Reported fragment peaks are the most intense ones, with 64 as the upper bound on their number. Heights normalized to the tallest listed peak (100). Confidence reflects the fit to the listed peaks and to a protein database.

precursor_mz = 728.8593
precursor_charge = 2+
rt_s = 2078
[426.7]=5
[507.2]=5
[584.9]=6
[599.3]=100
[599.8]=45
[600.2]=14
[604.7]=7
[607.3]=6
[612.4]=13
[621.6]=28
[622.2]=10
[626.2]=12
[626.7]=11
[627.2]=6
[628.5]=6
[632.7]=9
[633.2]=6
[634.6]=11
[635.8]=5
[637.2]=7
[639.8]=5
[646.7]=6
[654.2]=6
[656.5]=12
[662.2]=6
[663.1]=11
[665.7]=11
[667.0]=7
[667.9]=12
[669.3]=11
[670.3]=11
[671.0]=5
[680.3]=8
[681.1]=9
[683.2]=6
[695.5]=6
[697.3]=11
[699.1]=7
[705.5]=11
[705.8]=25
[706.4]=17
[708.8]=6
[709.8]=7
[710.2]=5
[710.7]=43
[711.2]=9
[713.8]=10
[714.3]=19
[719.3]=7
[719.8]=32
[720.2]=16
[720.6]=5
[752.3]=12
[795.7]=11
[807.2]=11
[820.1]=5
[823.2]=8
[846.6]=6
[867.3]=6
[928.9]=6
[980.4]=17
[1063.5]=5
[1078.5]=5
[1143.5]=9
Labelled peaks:
ion	m/z
y4	507.2
b6	705.5
prec-H2O^2	719.8
y7	752.3
y8	867.3
y9	980.4
b10	1078.5
y10	1143.5
Matches:
* TIVYLDGSTQTCR (very high, 99%)
Modifications: none
Molecular formula: C61H101N17O22S
Explained intensity: 13%
Residues whose order the peaks leave open: T1-V3, G7-T9, T11-R13

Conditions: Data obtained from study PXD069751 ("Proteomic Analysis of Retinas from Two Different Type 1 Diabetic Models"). Species of origin: Mus musculus. Conditions of this sample: material: retina. The proteins had been digested by trypsin. Run on Orbitrap Eclipse, fragmented with CID. Low-resolution MS/MS; allow 0.5 m/z on fragment masses.